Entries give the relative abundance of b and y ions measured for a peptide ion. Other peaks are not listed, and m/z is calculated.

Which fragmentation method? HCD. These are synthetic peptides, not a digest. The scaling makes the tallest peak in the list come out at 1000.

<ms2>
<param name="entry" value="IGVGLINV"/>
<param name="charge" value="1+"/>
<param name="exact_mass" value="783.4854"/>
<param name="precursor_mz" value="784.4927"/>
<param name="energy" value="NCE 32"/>
<mzs>440.287 327.203 232.129 270.181 553.371 345.213 171.113 667.414 515.319</mzs>
<intensities>1000 900 250 220 200 160 100 90 40</intensities>
<assignment>"b5" "b4" "y2" "b3" "b6" "y3" "b2" "b7" "y5"</assignment>
</ms2>

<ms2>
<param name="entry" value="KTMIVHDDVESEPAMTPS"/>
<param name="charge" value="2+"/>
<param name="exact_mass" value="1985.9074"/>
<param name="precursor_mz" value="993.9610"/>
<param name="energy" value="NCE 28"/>
<mzs>203.103 892.913 776.869 304.150 842.389 1384.641 603.281 741.351 692.824 1168.567 1039.524 941.440 573.343 710.402 940.456 628.303 732.323 819.355 825.429 1255.599 474.274</mzs>
<intensities>1000 586 480 333 333 333 200 200 187 120 107 93 80 80 80 53 53 40 40 40 27</intensities>
<assignment>"y2" "b16^2" "b14^2" "y3" "b15^2" "b12" "y6" "b13^2" "b12^2" "b10" "b9" "b17^2" "b5" "b6" "b8" "b11^2" "y7" "y8" "b7" "b11" "b4"</assignment>
</ms2>

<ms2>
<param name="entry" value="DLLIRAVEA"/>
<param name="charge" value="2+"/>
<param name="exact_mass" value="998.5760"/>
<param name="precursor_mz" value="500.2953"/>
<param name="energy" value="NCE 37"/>
<mzs>771.472 658.388 229.118 682.425 545.304 611.388 781.493 342.202 910.536 219.098</mzs>
<intensities>1000 730 430 370 250 130 120 70 60 30</intensities>
<assignment>"y7" "y6" "b2" "b6" "y5" "b5" "b7" "b3" "b8" "y2"</assignment>
</ms2>

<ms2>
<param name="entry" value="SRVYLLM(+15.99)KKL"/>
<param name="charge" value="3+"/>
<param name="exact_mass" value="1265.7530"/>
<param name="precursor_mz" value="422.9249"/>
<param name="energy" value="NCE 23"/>
<mzs>619.356 506.272 535.327 568.336 648.411 132.102 324.709 388.292 343.209 732.440 310.182 260.197 268.167 366.724 253.640 381.251 761.495 879.476 244.140 512.317 1007.571 462.783</mzs>
<intensities>1000 879 636 439 424 197 197 182 151 151 106 91 61 61 45 45 45 45 30 30 30 15</intensities>
<assignment>"b5" "b4" "y4" "b9^2" "y5" "y1" "y5^2" "y3" "b3" "b6" "b5^2" "y2" "y4^2" "b6^2" "b4^2" "y6^2" "y6" "b7" "b2" "y8^2" "b8" "y7^2"</assignment>
</ms2>

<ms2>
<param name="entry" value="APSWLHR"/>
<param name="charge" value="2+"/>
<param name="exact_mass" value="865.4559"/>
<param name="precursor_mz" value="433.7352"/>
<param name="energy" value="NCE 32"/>
<mzs>698.373 175.119 398.217 611.341 425.262 312.178 169.097 795.426 256.129 349.690 306.174</mzs>
<intensities>1000 630 390 370 310 210 140 140 40 40 30</intensities>
<assignment>"y5" "y1" "y6^2" "y4" "y3" "y2" "b2" "y6" "b3" "y5^2" "y4^2"</assignment>
</ms2>

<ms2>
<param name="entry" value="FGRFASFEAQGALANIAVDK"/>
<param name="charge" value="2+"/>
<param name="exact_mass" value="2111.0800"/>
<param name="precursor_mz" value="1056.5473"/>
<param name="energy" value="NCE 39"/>
<mzs>262.140 942.447 1269.601 147.113 599.786 432.245 361.198 1013.484 635.304 1141.542 1567.765 813.404 1198.564 1382.685 571.275 666.336 579.304 691.846 840.928</mzs>
<intensities>1000 660 620 590 530 470 440 390 370 340 290 260 220 180 170 170 160 120 100</intensities>
<assignment>"y2" "b8" "b12" "y1" "b11^2" "y4" "b3" "b9" "b12^2" "b10" "b15" "b7" "b11" "b13" "b10^2" "b6" "b5" "b13^2" "b16^2"</assignment>
</ms2>

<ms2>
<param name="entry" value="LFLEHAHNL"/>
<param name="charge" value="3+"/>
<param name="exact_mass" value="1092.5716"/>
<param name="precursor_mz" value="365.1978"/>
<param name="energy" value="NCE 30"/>
<mzs>132.102 720.342 383.204 261.160 591.300 417.217 490.751 454.241 360.675 246.145 296.154 833.426</mzs>
<intensities>1000 520 470 440 380 360 310 250 210 190 160 130</intensities>
<assignment>"y1" "y6" "y3" "b2" "y5" "y7^2" "y8^2" "y4" "y6^2" "y2" "y5^2" "y7"</assignment>
</ms2>

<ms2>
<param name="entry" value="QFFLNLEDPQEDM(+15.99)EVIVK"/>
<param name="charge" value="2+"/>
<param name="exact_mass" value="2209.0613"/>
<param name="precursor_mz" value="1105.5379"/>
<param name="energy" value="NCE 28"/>
<mzs>1203.593 1318.620 1447.662 423.203 1674.789 276.134 1560.746 359.265 246.181 1007.483 536.287 650.330 763.414 849.439 734.412 1787.873 147.113 892.456 978.481 602.300</mzs>
<intensities>1000 460 447 355 250 224 197 184 145 132 118 118 105 105 92 92 79 79 66 39</intensities>
<assignment>"y10" "y11" "y12" "b3" "y14" "b2" "y13" "y3" "y2" "b8" "b4" "b5" "b6" "y7" "y6" "y15" "y1" "b7" "y8" "y10^2"</assignment>
</ms2>

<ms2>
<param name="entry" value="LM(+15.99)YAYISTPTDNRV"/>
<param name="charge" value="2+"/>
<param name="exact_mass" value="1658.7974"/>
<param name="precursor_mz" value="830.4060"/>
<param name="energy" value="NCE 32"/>
<mzs>889.437 261.127 1002.521 1165.585 701.358 388.230 424.190 1399.685 495.227 1236.622 802.405 658.291 274.187 503.257 771.375 604.305</mzs>
<intensities>1000 770 600 600 580 550 490 400 320 280 230 120 30 30 30 20</intensities>
<assignment>"y8" "b2" "y9" "y10" "y6" "y3" "b3" "y12" "b4" "y11" "y7" "b5" "y2" "y4" "b6" "y5"</assignment>
</ms2>

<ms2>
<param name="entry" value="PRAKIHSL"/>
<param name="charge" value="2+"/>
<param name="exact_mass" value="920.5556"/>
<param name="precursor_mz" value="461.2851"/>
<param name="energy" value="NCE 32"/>
<mzs>352.222 395.738 110.071 219.134 703.436 356.193 453.293 566.377 254.161 132.102 325.198 668.409</mzs>
<intensities>1000 390 170 150 140 120 120 120 70 40 20 20</intensities>
<assignment>"b6^2" "b7^2" "H immonium" "y2" "b6" "y3" "b4" "b5" "b2" "y1" "b3" "y6"</assignment>
</ms2>

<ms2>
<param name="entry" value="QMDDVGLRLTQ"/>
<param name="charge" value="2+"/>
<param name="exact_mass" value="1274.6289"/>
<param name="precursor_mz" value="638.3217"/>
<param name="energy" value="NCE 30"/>
<mzs>687.415 1016.537 786.483 147.076 901.510 517.309 248.124 630.393 260.106 1147.578 490.160 1129.567 375.133 565.287 589.229 915.435 1028.519 361.208 393.745</mzs>
<intensities>1000 380 260 240 170 160 120 110 80 60 40 40 30 20 20 20 20 10 10</intensities>
<assignment>"y6" "y9" "y7" "y1" "y8" "y4" "y2" "y5" "b2" "y10" "b4" "b10" "b3" "b10^2" "b5" "b8" "b9" "y3" "y7^2"</assignment>
</ms2>